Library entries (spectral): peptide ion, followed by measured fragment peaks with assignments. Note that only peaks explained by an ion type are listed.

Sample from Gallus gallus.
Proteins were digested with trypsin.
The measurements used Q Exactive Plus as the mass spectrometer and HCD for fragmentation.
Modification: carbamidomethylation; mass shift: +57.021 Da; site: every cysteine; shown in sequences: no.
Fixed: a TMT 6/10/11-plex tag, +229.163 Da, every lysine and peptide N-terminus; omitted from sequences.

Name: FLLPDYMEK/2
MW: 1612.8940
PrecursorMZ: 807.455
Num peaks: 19
120.081 11 immonium F
230.170 100 whole tag
349.243 17 a1
376.276 33 y1
377.237 63 b1
462.327 15 a2
487.310 6 y2-H2O
490.322 73 b2
575.412 10 a3
603.406 56 b3
636.359 7 y3
798.443 6 p-H2O(2+)
799.419 32 y4
815.481 13 b5
914.449 6 y5
1011.498 70 y6
1109.587 15 b7
1124.581 16 y7
1237.677 13 y8
Probability correct: 0.99

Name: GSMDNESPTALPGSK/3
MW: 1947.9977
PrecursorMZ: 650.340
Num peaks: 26
102.055 6 immonium E
155.081 5 int(PG)
171.112 7 int(PT-CO)
181.097 23 int(PT-H2O)
199.107 6 int(PT)
230.170 18 whole tag
252.133 11 int(PTA-H2O)
270.144 8 int(PTA)
300.189 3 y4-H2O(2+)
309.193 19 y4(2+)
376.275 9 y1
463.306 10 y2
505.262 5 b3
520.327 22 y3
617.380 100 y4
620.289 18 b4
730.464 6 y5
734.330 14 b5
835.378 7 a6
863.374 25 b6
922.410 7 a7
932.394 11 b7-H2O
933.386 3 b7-NH3
950.405 41 b7
1148.509 4 b9
1219.541 7 b10
Probability correct: 0.99